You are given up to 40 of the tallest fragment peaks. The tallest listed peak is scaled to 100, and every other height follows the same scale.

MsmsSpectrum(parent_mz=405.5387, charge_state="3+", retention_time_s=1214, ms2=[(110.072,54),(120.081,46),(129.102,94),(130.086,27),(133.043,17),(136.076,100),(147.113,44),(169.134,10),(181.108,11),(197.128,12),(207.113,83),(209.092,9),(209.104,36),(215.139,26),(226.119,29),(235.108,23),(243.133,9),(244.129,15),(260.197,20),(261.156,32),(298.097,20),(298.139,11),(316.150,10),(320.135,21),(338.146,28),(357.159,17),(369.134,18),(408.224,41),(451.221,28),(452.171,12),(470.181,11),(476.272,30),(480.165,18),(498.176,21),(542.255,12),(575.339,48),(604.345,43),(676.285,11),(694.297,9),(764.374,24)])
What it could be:
* IEAHC(+57.02)PVFNK [99%]
Mods: carbamidomethylation on C5 | Calculated mass: 1213.5914 Da | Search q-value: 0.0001 | Measured neutral mass: 1213.594 Da | Residues whose order the peaks leave open: I1-E2, A3-H4, P6-V7
Fragment matches: 129.102 = y1-H2O, 110.072 = imm H, 120.081 = imm F, 147.113 = y1, 604.345 = y5, 408.224 = y3, 261.156 = y2, 226.119 = b4++, 338.146 = int. EAH, 130.086 = y1-NH3, 215.139 = a2, 764.374 = y6, 498.176 = int. EAHC(+57.02), 320.135 = int. EAH-H2O, 369.134 = int. AHC(+57.02), 357.159 = int. C(+57.02)PV, 133.043 = imm C(cam), 244.129 = y2-NH3, 542.255 = y9-H2O++, 243.133 = b2

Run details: Species sampled: Actinia fragacea. Sample conditions: extract: SDT buffer protein extract, trypsin digest. Enzyme: trypsin. MS2 spectra: HCD, acquired on Q Exactive HF.